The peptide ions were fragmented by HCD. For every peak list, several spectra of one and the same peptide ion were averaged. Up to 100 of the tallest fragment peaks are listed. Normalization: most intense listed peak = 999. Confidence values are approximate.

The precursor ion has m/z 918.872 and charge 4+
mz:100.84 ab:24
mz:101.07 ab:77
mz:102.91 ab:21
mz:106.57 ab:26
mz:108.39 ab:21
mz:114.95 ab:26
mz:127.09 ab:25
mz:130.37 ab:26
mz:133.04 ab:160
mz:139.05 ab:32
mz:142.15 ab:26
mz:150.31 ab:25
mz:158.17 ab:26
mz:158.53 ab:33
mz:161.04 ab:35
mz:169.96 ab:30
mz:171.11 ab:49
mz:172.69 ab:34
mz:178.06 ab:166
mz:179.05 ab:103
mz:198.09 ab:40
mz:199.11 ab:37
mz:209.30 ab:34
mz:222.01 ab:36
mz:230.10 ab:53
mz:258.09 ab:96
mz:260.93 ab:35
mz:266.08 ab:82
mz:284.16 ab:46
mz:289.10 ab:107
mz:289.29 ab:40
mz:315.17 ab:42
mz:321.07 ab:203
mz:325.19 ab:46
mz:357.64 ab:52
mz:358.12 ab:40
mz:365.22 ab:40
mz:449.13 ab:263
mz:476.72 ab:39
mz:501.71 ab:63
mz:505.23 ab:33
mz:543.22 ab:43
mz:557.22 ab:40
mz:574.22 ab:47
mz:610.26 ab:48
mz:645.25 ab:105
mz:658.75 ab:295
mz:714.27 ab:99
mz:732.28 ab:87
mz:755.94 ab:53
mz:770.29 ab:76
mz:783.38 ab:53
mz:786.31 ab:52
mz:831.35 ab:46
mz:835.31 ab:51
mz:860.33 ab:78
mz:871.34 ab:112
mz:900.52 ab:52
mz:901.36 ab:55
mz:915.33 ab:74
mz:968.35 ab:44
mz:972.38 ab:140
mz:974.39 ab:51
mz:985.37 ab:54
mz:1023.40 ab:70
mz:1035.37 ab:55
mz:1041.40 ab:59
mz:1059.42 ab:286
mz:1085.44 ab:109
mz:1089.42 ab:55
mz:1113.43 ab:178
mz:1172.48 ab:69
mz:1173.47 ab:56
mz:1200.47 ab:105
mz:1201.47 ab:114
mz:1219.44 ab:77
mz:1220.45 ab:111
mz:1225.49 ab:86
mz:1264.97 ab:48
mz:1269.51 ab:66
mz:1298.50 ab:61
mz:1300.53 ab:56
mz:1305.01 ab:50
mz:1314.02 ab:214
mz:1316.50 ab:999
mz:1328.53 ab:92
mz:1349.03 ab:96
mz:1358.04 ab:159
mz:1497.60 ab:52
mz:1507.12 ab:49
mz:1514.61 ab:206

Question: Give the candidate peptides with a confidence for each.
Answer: C[Carbamidomethyl]C[Carbamidomethyl]QPVSVQSPC[Carbamidomethyl]C[Carbamidomethyl]RPPC[Carbamidomethyl]GQPTPC[Carbamidomethyl]STTC[Carbamidomethyl]RTSSC[Carbamidomethyl], probability 0.99

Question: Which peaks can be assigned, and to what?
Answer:
179.05 y1
266.08 y2
610.26 y5
770.29 y6
871.34 y7
972.38 y8
1059.42 y9
1219.44 y10
1316.50 y11
658.75 y11++
1514.61 y13
1314.02 y22++
321.07 b2
449.13 b3
645.25 b5
732.28 b6
831.35 b7
161.04 y1-H2O
1041.40 y9-H2O
1298.50 y11-H2O
1305.01 y22-H2O++
1349.03 y23-NH3++
714.27 b6-H2O
133.04 a1
171.11 int(PT-CO)
199.11 int(PT)
230.10 int(PC[Carbamidomethyl]-CO)
258.09 int(PC[Carbamidomethyl])
284.16 int(PVS)
289.10 int(C[Carbamidomethyl]Q)
315.17 int(SVQ)
325.19 int(QPV)
543.22 int(PTPC[Carbamidomethyl]S)
574.22 int(PC[Carbamidomethyl]C[Carbamidomethyl]R)
101.07 imm Q
1220.45 y10 isotope

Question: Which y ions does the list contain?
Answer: y1, y2, y5, y6, y7, y8, y9, y10, y11, y13 and y22.

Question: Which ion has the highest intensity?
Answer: m/z 1316.50 is y11: the last 11 residues (PCSTTCRTSSC), charge 1+.

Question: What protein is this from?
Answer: Keratin-associated protein 2-1 (KRTAP2-1, Q9BYU5), residues 98 to 128 (other genes whose proteins hold it: 2).

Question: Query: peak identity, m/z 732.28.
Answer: Assignment for m/z 732.28: b6, i.e. the first 6 residues (CCQPVS), charge 1+.